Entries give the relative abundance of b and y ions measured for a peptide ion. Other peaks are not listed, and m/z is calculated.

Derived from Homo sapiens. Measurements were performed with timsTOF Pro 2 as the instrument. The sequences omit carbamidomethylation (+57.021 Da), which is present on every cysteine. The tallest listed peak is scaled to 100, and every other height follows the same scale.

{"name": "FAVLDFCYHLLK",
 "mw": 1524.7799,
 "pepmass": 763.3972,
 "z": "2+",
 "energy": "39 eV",
 "mass": [219.113, 260.197, 318.181, 373.281, 431.265, 510.340, 546.292, 673.403, 833.434, 980.502, 1095.529, 1153.514, 1208.613, 1266.598, 1307.682, 1378.719, 1379.682],
 "intensity": [37, 59, 66, 88, 21, 77, 45, 34, 75, 100, 95, 11, 46, 22, 38, 82, 50],
 "ann": ["b2", "y2", "b3", "y3", "b4", "y4", "b5", "y5", "y6", "y7", "y8", "b9", "y9", "b10", "y10", "y11", "b11"]}

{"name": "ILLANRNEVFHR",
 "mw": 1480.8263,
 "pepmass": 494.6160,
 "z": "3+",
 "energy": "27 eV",
 "mass": [459.246, 536.276, 558.315, 571.794, 628.336, 684.878, 801.400],
 "intensity": [21, 34, 19, 33, 66, 100, 34],
 "ann": ["y3", "y8^2", "y4", "y9^2", "y10^2", "y11^2", "y6"]}

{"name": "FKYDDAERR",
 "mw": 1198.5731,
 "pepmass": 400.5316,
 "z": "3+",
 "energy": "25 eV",
 "mass": [166.114, 266.154, 276.171, 323.667, 331.220, 381.180, 439.234, 462.712, 526.760, 531.300, 554.261, 646.327, 761.354, 924.417],
 "intensity": [26, 21, 12, 81, 11, 53, 14, 100, 41, 10, 4, 23, 20, 9],
 "ann": ["y2^2", "y4^2", "b2", "y5^2", "y2", "y6^2", "b3", "y7^2", "y8^2", "y4", "b4", "y5", "y6", "y7"]}

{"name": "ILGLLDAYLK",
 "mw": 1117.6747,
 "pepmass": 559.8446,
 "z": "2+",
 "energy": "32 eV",
 "mass": [227.175, 260.197, 284.197, 397.281, 423.260, 494.297, 609.324, 722.408, 835.492, 859.492, 892.514, 1005.598],
 "intensity": [3, 10, 13, 9, 25, 41, 73, 39, 10, 6, 100, 44],
 "ann": ["b2", "y2", "b3", "b4", "y3", "y4", "y5", "y6", "y7", "b8", "y8", "y9"]}

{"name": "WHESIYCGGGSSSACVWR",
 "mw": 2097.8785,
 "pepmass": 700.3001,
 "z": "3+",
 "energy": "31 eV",
 "mass": [324.146, 453.188, 460.267, 562.251, 620.297, 691.334, 778.366, 1090.441, 1123.495, 1283.526],
 "intensity": [20, 18, 18, 100, 69, 20, 75, 18, 38, 80],
 "ann": ["b2", "b3", "y3", "y11^2", "y4", "y5", "y6", "b9", "y11", "y12"]}

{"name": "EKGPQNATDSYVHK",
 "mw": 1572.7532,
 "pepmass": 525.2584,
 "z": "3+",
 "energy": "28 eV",
 "mass": [284.172, 374.685, 383.240, 460.727, 540.278, 546.303, 633.336, 654.321, 658.815, 748.362, 849.410, 1028.464, 1034.490],
 "intensity": [11, 71, 44, 59, 49, 72, 59, 81, 27, 100, 58, 29, 9],
 "ann": ["y2", "y6^2", "y3", "y8^2", "b5", "y4", "y5", "b6", "y12^2", "y6", "y7", "b10", "y9"]}

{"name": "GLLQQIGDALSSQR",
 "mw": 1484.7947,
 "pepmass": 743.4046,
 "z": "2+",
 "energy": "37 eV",
 "mass": [284.197, 390.210, 412.255, 477.242, 540.314, 590.326, 653.398, 661.363, 776.390, 825.446, 833.411, 896.484, 946.495, 1009.568, 1074.554, 1096.600, 1202.612],
 "intensity": [53, 65, 53, 56, 64, 31, 29, 34, 41, 46, 100, 12, 42, 15, 22, 40, 30],
 "ann": ["b3", "y3", "b4", "y4", "b5", "y5", "b6", "y6", "y7", "b8", "y8", "b9", "y9", "b10", "y10", "b11", "y11"]}

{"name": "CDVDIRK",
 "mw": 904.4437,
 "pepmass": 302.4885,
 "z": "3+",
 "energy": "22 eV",
 "mass": [276.065, 303.214, 416.298, 490.160, 531.325],
 "intensity": [22, 66, 100, 41, 55],
 "ann": ["b2", "y2", "y3", "b4", "y4"]}

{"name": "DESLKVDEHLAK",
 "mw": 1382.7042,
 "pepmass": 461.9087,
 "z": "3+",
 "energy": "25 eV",
 "mass": [218.150, 234.650, 245.077, 299.171, 331.234, 332.109, 356.685, 406.219, 445.193, 468.293, 470.267, 526.809, 527.246, 570.325, 573.288, 583.788, 597.336, 619.307, 634.846, 672.356, 712.362, 787.383, 811.431, 916.426, 939.526, 1052.610, 1053.485, 1166.569],
 "intensity": [13, 28, 24, 4, 27, 30, 13, 15, 11, 31, 100, 42, 44, 74, 15, 4, 28, 24, 31, 17, 39, 32, 32, 6, 27, 4, 11, 13],
 "ann": ["y2", "y4^2", "b2", "y5^2", "y3", "b3", "y6^2", "y7^2", "b4", "y4", "y8^2", "y9^2", "b9^2", "y10^2", "b5", "b10^2", "y5", "b11^2", "y11^2", "b6", "y6", "b7", "y7", "b8", "y8", "y9", "b9", "b10"]}

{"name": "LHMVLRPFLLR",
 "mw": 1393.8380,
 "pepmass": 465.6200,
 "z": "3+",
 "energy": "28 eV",
 "mass": [251.150, 457.800, 481.259, 497.786, 507.335, 548.355, 572.855, 645.408],
 "intensity": [70, 27, 10, 48, 49, 29, 100, 57],
 "ann": ["b2", "y7^2", "b4", "b8^2", "y8^2", "y4", "y9^2", "y5"]}